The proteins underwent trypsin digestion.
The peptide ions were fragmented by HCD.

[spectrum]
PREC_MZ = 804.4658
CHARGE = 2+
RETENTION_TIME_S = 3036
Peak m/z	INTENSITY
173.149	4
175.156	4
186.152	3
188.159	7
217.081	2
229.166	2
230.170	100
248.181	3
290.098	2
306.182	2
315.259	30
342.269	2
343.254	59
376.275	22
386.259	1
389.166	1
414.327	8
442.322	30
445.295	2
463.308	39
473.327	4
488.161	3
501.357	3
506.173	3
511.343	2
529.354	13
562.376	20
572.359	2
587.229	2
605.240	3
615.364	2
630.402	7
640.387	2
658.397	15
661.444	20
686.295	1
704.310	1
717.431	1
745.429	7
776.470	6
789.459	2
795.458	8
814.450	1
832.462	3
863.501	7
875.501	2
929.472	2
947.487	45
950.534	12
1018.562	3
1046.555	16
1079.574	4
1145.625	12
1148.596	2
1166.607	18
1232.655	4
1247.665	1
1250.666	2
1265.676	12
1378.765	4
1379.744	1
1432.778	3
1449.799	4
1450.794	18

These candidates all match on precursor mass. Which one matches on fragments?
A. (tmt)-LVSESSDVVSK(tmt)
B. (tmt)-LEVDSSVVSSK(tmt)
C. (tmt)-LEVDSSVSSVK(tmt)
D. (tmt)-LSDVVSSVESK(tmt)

A.

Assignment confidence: 99%
What each peak is:
whole tag: 230.17
b1: 343.25
b7: 947.49
y2: 463.31
a1: 315.26
b2: 442.32
y1: 376.28
y4: 661.44
y3: 562.38
y9: 1166.61
b8: 1046.56
b4: 658.40
b3: 529.35
y10: 1265.68
b9: 1145.63
y7: 950.53
a2: 414.33
precursor-H2O^2: 795.46
b5: 745.43
a4: 630.40
y6: 863.50
y5: 776.47
y8: 1079.57
b10: 1232.66
b6: 832.46
a8: 1018.56
a3: 501.36
b7-H2O: 929.47
int. SSD: 290.10
b4-H2O: 640.39
y2-H2O: 445.30
int. SE: 217.08
y9-H2O: 1148.60
b3-H2O: 511.34
b6-H2O: 814.45
a5: 717.43
int. SSDV: 389.17
y10-H2O: 1247.67